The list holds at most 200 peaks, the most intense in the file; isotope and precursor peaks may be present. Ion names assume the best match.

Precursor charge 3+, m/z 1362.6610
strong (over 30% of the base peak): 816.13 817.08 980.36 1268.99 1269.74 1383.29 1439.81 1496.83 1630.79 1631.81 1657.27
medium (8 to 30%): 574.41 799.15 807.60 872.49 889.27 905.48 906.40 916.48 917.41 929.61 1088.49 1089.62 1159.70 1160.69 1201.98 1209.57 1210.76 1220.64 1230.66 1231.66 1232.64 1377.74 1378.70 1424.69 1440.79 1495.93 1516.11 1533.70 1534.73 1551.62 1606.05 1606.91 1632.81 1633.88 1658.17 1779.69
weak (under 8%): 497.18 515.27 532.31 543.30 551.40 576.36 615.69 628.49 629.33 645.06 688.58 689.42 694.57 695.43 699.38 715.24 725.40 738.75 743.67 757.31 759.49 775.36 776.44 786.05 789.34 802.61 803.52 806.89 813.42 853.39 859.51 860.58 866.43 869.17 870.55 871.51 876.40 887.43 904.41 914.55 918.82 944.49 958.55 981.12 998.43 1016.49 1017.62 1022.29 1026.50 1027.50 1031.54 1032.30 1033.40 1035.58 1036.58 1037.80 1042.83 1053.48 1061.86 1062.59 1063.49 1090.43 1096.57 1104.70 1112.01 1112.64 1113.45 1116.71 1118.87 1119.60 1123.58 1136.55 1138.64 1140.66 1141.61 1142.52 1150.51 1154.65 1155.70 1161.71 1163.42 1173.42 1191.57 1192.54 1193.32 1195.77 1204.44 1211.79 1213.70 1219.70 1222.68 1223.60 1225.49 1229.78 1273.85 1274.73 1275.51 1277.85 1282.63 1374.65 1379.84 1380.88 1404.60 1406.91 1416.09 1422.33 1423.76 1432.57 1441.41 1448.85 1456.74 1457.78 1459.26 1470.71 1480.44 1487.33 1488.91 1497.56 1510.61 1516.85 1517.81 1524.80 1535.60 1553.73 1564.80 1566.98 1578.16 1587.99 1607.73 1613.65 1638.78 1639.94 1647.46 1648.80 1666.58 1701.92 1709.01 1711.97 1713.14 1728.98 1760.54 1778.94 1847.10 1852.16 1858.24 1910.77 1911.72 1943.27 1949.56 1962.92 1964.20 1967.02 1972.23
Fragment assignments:
y4: 574.41
y7: 916.48
y8: 1031.54
y9: 1088.49
y10: 1159.70
y11: 1230.66
y12: 1377.74
y14: 1533.70
y15: 1630.79
y15^2+: 816.13
y16^2+: 872.49
y17^2+: 929.61
y18^2+: 980.36
y27^2+: 1495.93
y29^2+: 1606.05
b5: 532.31
b7: 775.36
b8: 876.40
b10: 1096.57
b11: 1209.57
b13: 1423.76
b14: 1551.62
b15: 1648.80
y22-H2O^2+: 1210.76
a9: 905.48
y7 M+1: 917.41
y10 M+1: 1160.69
y11 M+1: 1231.66
y12 M+1: 1378.70
y15 M+1: 1631.81
Possible peptides:
#1 GVLDM(+15.99)NETGYLITQPNTTYTNIPGVFAAGDVQDHVYR (confidence 99%)
Formula: C180H273N47O60S | Monoisotopic mass: 4084.9477 Da | Precursor error: +3.3 ppm | Explained intensity: 37% | Bond coverage: 20 of 36 | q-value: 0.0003 | Taxon: Bdellovibrio bacteriovorus | Measured neutral mass: 4084.961 Da | Stretches of unproven order: G1-M5, N6-E7, G9-Y10, I12-T13, N16-Y19, G24-V25, V31-D33, H34-R37

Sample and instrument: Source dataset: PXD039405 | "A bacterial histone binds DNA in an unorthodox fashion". Recorded for this sample: organism: Bdellovibrio bacteriovorus; material: cells; extract: sucrose gradient top fraction (soluble cytosolic proteins); method: LTQ Orbitrap Velos, CID, 120 min stepped gradient. The digest was prepared with trypsin. The fragmentation method was CID. The fragment scans are low resolution (about ±0.5 m/z).